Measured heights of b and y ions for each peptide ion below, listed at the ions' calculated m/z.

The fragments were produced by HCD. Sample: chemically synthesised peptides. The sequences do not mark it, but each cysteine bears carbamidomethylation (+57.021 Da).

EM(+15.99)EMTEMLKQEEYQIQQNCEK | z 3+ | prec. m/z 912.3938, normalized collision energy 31
(147.113 239) [y1]
(276.155 68) [y2]
(277.085 383) [b2]
(406.128 288) [b3]
(436.186 366) [y3]
(550.229 643) [y4]
(678.288 611) [y5]
(806.346 884) [y6]
(862.899 158) [y13 2+]
(919.430 1000) [y7]
(919.441 1000) [y14 2+]
(1047.489 340) [y8]
(1100.006 153) [y17 2+]
(1210.552 307) [y9]
(1339.595 167) [y10]
(1468.637 176) [y11]
(1596.696 168) [y12]

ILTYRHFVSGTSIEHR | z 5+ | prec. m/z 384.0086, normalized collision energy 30
(156.593 109) [y2 2+]
(175.119 501) [y1]
(227.175 67) [b2]
(277.656 103) [y4 2+]
(312.178 931) [y2]
(321.172 151) [y5 2+]
(371.696 90) [y6 2+]
(392.727 128) [b6 2+]
(400.206 94) [y7 2+]
(441.220 1000) [y3]
(443.723 156) [y8 2+]
(466.261 73) [b7 2+]
(515.795 21) [b8 2+]
(554.305 354) [y4]
(641.337 384) [y5]
(647.388 79) [b5]
(742.384 108) [y6]
(784.446 146) [b6]
(799.406 173) [y7]
(886.438 260) [y8]
(985.506 27) [y9]

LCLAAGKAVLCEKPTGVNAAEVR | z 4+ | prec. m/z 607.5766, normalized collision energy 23
(175.119 44) [y1]
(274.122 530) [b2]
(274.187 78) [y2]
(330.177 87) [y6 2+]
(387.206 122) [b3]
(393.221 31) [b8 2+]
(403.230 66) [y3]
(458.243 53) [b4]
(474.267 162) [y4]
(477.573 24) [y13 3+]
(507.272 65) [y10 2+]
(515.268 70) [y14 3+]
(529.280 38) [b5]
(545.304 98) [y5]
(557.297 50) [b16 3+]
(579.312 87) [b11 2+]
(586.302 115) [b6]
(590.320 117) [b17 3+]
(628.334 121) [b18 3+]
(633.675 56) [y18 3+]
(652.013 58) [b19 3+]
(657.354 204) [y19 3+]
(659.347 136) [y6]
(681.034 482) [y20 3+]
(715.856 114) [y13 2+]
(718.728 1000) [y21 3+]
(772.072 184) [y22 3+]
(772.398 430) [y14 2+]
(884.976 58) [b17 2+]

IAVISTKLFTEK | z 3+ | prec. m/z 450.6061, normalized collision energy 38
(147.113 438) [y1]
(185.128 753) [b2]
(276.155 217) [y2]
(284.197 155) [b3]
(377.203 473) [y3]
(383.229 93) [y6 2+]
(433.753 106) [y7 2+]
(477.269 372) [y8 2+]
(524.271 680) [y4]
(533.811 256) [y9 2+]
(583.345 66) [y10 2+]
(618.864 25) [y11 2+]
(637.356 776) [y5]
(713.456 34) [b7]
(765.451 331) [y6]
(866.498 306) [y7]
(953.530 1000) [y8]
(1066.614 276) [y9]

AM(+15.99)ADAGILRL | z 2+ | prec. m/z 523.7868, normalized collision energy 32
(132.102 13) [y1]
(219.080 458) [b2]
(288.203 68) [y2]
(290.117 84) [b3]
(401.287 113) [y3]
(405.144 78) [b4]
(458.239 4) [b9 2+]
(476.181 18) [b5]
(488.268 43) [y9 2+]
(514.371 51) [y4]
(533.202 7) [b6]
(571.393 345) [y5]
(642.430 612) [y6]
(646.286 4) [b7]
(757.457 439) [y7]
(828.494 1000) [y8]
(975.529 6) [y9]